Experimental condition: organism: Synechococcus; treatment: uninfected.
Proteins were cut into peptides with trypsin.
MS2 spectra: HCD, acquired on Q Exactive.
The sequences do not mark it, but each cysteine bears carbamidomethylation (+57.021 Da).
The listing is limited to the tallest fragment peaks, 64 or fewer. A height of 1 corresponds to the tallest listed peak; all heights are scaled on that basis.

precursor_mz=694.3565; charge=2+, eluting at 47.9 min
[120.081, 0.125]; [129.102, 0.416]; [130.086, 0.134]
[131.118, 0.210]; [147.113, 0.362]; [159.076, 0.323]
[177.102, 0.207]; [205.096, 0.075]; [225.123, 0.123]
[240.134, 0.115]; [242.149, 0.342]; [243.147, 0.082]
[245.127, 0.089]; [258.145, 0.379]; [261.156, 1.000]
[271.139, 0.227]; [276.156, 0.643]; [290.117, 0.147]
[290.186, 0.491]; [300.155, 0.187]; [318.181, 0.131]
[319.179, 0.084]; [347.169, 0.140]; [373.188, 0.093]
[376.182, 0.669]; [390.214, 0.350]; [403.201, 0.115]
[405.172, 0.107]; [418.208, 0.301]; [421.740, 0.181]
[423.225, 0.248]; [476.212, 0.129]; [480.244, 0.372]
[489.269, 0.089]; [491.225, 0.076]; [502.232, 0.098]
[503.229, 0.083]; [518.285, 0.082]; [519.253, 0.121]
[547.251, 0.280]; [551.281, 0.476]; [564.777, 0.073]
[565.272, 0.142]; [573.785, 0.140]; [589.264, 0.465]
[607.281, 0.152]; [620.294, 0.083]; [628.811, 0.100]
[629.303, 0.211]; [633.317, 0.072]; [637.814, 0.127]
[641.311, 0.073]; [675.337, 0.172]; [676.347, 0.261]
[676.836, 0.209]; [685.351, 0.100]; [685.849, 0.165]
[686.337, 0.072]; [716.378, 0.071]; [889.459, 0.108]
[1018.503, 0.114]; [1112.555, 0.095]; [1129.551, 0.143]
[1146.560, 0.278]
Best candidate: LQQENKELEEK (secure)
Modifications: none; Formula: C58H98N16O23; Theoretical neutral mass: 1386.6991 Da; Precursor error: -0.5 ppm; Share of listed intensity explained: 29%; Backbone bonds with an ion: 7 of 10; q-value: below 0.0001; Precursor neutral mass: 1386.698 Da; Residues the ladder does not order: N5-E7, L8-E9
Peaks accounted for: {"y_1": 147.113, "y_2": 276.156, "y_4": 518.285, "y_7": 889.459, "y_8": 1018.503, "y_9": 1146.560, "y_9 2+": 573.785, "y_10 2+": 637.814, "b_2": 242.149, "b_9": 1112.555, "y_1-H2O": 129.102, "y_1-NH3": 130.086, "y_2-H2O": 258.145, "y_9-H2O 2+": 564.777, "y_9-NH3 2+": 565.272, "y_10-H2O 2+": 628.811, "b_2-NH3": 225.123, "precursor-H2O 2+": 685.351, "precursor-NH3 2+": 685.849}